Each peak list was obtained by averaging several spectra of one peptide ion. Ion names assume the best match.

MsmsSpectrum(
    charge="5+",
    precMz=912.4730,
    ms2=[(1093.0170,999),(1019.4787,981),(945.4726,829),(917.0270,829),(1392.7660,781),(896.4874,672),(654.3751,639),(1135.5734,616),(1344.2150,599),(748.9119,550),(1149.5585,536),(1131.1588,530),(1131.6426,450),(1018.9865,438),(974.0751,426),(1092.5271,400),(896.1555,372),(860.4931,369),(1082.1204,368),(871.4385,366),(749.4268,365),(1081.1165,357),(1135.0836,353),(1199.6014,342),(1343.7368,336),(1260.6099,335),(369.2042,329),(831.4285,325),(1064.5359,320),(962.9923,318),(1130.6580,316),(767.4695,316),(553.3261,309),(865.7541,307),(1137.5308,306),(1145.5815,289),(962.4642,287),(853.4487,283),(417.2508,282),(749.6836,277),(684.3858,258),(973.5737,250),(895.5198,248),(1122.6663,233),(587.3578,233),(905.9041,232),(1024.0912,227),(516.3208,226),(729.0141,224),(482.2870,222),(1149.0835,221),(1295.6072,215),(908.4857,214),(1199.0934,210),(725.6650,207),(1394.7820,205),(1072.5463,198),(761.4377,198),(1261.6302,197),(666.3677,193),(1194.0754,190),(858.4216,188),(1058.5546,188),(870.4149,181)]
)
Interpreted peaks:
y3: 369.2042
y4: 482.2870
y5: 553.3261
y6: 654.3751
b22 3+: 729.0141
y7: 767.4695
y16 2+: 860.4931
y8: 895.5198
b19 2+: 905.9041
y17 2+: 917.0270
b20 2+: 962.4642
y18 2+: 973.5737
y18 2+ 13C: 974.0751
b21 2+: 1019.4787
y19 2+: 1024.0912
b22 2+: 1093.0170
y21 2+: 1131.1588
y21 2+ 13C: 1131.6426
b23 2+: 1149.5585
b24 2+: 1199.0934
b24 2+ 13C: 1199.6014
y13: 1392.7660
Interpretation: MDGN(+0.98)KQEAALGAGAAHSEALNFIVN(+0.98)TILAQKPELSAQLTAIGHR (probable)
Elemental formula: C197H321N57O65S
Theoretical neutral mass: 4557.3286 Da
Protein match: Acetate kinase (ackA, P0A6A3)
Residues: 48-91
Organism: Escherichia coli
Residues whose order the peaks leave open: M1-A19, A29-K31, P32-A36, G42-R44

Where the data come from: Organism(s): Escherichia coli. Fragmented using HCD.